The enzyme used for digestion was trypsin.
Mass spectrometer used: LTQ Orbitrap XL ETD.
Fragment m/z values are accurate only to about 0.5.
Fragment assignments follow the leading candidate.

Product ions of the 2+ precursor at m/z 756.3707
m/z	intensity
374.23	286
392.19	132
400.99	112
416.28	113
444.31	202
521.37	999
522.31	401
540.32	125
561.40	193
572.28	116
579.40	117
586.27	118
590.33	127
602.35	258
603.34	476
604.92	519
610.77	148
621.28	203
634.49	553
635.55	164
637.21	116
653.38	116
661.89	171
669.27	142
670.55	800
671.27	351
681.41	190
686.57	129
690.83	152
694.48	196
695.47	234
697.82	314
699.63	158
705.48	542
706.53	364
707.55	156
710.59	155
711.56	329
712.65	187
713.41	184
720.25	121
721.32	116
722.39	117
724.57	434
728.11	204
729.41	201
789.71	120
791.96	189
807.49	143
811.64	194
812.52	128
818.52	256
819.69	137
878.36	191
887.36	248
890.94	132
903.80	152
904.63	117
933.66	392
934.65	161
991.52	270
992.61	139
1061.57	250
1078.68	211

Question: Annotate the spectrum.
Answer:
- 521.37: y5
- 670.55: y12++
- 634.49: y6
- 705.48: y7
- 604.92: y11++
- 522.31: y5 isotope
- 933.66: y9
- 374.23: y4
- 991.52: b9
- 818.52: y8
- 1061.57: y10
- 878.36: b8
- 635.55: y6 isotope
- 934.65: y9 isotope
- 807.49: b7
- 992.61: b9 isotope
- 819.69: y8 isotope
- 579.40: b5

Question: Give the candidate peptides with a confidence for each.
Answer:
1) TAMM(+15.99)QDIAIFAGAR, probability 0.85
2) TAM(+15.99)MQDIAIFAGAR, probability 0.15
Same sequence; the site is what is uncertain.

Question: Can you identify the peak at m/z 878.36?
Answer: m/z 878.36 represents b8, namely the first 8 residues (TAMMQDIA), charge 1+.

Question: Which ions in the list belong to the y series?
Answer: y4, y5, y6, y7, y8, y9, y10, y11 and y12.